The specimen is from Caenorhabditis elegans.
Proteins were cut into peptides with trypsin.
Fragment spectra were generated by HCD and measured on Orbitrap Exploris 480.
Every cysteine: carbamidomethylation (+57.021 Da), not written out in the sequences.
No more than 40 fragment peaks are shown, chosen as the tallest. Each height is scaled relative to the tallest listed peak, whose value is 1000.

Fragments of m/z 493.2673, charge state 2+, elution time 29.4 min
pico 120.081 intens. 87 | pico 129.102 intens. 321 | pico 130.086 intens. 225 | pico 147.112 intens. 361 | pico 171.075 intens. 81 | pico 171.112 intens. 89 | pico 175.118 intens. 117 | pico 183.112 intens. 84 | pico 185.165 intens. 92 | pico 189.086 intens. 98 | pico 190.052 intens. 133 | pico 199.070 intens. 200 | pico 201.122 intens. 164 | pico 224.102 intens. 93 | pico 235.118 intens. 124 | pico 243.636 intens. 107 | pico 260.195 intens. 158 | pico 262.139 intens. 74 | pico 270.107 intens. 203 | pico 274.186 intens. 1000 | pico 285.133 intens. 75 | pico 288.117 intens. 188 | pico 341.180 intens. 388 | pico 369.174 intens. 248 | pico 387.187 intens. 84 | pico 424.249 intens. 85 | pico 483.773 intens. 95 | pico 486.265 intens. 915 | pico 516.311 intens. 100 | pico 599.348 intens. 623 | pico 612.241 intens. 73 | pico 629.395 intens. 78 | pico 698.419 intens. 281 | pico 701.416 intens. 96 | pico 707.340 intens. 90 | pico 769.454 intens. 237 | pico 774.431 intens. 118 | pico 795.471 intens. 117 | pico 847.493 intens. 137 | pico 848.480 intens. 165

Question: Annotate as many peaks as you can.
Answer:
  175.118 y1 +R
  274.186 y2 +V
  486.265 y4 +PD
  243.636 y4²⁺
  599.348 y5 +L
  698.419 y6 +V
  769.454 y7 +A
  288.117 b3 +ESA
  387.187 b4 +V
  199.070 b2-H2O
  270.107 b3-H2O
  369.174 b4-H2O
  189.086 a2
  171.112 int AV

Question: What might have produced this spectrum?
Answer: ESAVLPDVR - 0.99

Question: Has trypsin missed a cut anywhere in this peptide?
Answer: Missed sites: 0.

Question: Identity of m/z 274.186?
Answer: m/z 274.186 is due to y2, that is, the last 2 residues (VR), charge 1+.